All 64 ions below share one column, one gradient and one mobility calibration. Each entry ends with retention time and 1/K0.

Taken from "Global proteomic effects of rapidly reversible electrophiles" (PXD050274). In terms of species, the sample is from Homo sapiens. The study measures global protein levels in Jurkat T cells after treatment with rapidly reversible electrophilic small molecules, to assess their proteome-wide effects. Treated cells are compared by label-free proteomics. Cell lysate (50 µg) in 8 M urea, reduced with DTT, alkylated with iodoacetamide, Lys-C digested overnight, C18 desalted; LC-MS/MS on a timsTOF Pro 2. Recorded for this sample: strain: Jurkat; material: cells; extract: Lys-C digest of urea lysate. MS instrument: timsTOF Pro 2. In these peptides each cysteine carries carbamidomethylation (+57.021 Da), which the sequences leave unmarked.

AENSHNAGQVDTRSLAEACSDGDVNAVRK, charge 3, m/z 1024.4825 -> 1/K0 1.212, RT 22.1 min
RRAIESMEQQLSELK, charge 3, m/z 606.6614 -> 1/K0 0.895, RT 29.2 min
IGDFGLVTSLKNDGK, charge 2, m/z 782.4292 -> 1/K0 1.093, RT 33.0 min
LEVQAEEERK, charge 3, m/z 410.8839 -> 1/K0 0.716, RT 16.7 min
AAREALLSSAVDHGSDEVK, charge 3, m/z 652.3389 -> 1/K0 0.975, RT 24.1 min
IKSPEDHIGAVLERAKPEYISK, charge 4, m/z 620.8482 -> 1/K0 0.901, RT 28.2 min
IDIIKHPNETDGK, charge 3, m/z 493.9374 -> 1/K0 0.838, RT 19.4 min
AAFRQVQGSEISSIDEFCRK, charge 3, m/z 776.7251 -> 1/K0 1.037, RT 29.0 min
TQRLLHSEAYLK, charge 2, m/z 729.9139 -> 1/K0 1.018, RT 21.2 min
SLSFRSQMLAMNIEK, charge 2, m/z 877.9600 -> 1/K0 1.114, RT 34.4 min
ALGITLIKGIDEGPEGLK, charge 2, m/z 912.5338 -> 1/K0 1.185, RT 38.2 min
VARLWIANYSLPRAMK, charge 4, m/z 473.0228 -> 1/K0 0.793, RT 34.7 min
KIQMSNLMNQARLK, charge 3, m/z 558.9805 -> 1/K0 0.846, RT 27.4 min
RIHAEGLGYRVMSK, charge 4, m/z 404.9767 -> 1/K0 0.744, RT 20.7 min
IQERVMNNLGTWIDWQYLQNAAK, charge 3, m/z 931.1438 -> 1/K0 1.126, RT 44.4 min
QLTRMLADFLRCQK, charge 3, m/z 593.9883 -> 1/K0 0.860, RT 36.1 min
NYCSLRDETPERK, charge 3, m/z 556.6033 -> 1/K0 0.808, RT 17.5 min
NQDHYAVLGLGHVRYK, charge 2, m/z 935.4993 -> 1/K0 1.185, RT 25.4 min
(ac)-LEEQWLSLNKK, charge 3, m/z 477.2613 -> 1/K0 0.746, RT 31.2 min
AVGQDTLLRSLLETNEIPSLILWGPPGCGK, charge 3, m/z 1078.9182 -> 1/K0 1.076, RT 54.3 min
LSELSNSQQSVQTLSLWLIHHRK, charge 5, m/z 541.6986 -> 1/K0 0.809, RT 36.9 min
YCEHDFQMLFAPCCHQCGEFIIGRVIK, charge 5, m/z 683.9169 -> 1/K0 0.952, RT 40.1 min
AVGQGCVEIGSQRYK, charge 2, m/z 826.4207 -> 1/K0 1.112, RT 21.5 min
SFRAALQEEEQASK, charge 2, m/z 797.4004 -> 1/K0 1.022, RT 23.2 min
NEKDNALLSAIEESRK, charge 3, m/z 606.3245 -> 1/K0 0.916, RT 29.4 min
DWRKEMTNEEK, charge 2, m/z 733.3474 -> 1/K0 1.020, RT 20.5 min
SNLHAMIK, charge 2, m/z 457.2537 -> 1/K0 0.816, RT 18.9 min
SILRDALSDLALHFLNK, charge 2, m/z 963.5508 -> 1/K0 1.171, RT 48.9 min
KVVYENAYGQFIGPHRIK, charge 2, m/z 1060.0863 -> 1/K0 1.209, RT 26.7 min
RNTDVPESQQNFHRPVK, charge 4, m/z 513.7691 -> 1/K0 0.778, RT 16.7 min
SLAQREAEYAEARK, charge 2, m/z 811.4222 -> 1/K0 1.068, RT 19.2 min
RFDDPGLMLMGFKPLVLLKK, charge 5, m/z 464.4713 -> 1/K0 0.801, RT 44.2 min
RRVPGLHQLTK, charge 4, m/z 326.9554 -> 1/K0 0.708, RT 16.6 min
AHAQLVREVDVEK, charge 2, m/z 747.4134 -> 1/K0 1.027, RT 20.0 min
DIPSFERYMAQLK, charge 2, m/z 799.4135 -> 1/K0 1.099, RT 40.1 min
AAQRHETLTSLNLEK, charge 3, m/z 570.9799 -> 1/K0 0.880, RT 22.8 min
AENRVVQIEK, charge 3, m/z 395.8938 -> 1/K0 0.720, RT 18.0 min
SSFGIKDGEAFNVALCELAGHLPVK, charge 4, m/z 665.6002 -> 1/K0 0.931, RT 45.9 min
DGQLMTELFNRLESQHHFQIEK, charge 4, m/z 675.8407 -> 1/K0 0.905, RT 41.0 min
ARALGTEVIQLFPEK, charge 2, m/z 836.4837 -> 1/K0 1.078, RT 36.6 min
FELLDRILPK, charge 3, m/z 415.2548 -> 1/K0 0.754, RT 39.2 min
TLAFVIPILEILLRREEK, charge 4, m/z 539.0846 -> 1/K0 0.801, RT 54.9 min
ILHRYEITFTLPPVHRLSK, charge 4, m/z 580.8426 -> 1/K0 0.913, RT 30.9 min
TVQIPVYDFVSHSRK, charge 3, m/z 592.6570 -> 1/K0 0.879, RT 32.6 min
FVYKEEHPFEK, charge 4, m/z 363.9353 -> 1/K0 0.716, RT 21.7 min
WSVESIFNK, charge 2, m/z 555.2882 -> 1/K0 0.856, RT 39.7 min
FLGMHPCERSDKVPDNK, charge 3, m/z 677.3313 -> 1/K0 0.903, RT 20.7 min
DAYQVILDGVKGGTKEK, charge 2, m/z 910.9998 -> 1/K0 1.173, RT 31.3 min
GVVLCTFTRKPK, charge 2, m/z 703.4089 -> 1/K0 1.039, RT 22.7 min
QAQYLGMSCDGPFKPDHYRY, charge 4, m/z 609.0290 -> 1/K0 0.888, RT 30.7 min
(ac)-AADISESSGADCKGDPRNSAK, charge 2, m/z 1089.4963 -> 1/K0 1.174, RT 19.6 min
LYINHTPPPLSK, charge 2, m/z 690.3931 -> 1/K0 0.998, RT 25.3 min
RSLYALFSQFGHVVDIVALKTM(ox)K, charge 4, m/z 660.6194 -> 1/K0 0.931, RT 46.6 min
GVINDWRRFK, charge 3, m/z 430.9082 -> 1/K0 0.716, RT 26.0 min
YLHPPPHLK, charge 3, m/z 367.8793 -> 1/K0 0.709, RT 18.4 min
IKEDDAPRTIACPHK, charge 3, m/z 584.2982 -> 1/K0 0.854, RT 16.8 min
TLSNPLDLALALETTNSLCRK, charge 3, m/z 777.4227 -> 1/K0 1.044, RT 46.5 min
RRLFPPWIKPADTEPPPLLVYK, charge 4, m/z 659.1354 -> 1/K0 0.993, RT 37.8 min
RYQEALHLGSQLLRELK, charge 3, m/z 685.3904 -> 1/K0 0.978, RT 34.7 min
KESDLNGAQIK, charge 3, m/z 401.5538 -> 1/K0 0.746, RT 16.6 min
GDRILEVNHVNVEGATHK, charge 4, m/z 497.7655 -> 1/K0 0.798, RT 22.5 min
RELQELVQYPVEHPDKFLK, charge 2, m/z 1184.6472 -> 1/K0 1.254, RT 32.1 min
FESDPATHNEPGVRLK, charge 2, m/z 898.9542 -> 1/K0 1.092, RT 21.1 min
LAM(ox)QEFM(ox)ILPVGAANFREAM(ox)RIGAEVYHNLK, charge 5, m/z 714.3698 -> 1/K0 0.942, RT 44.4 min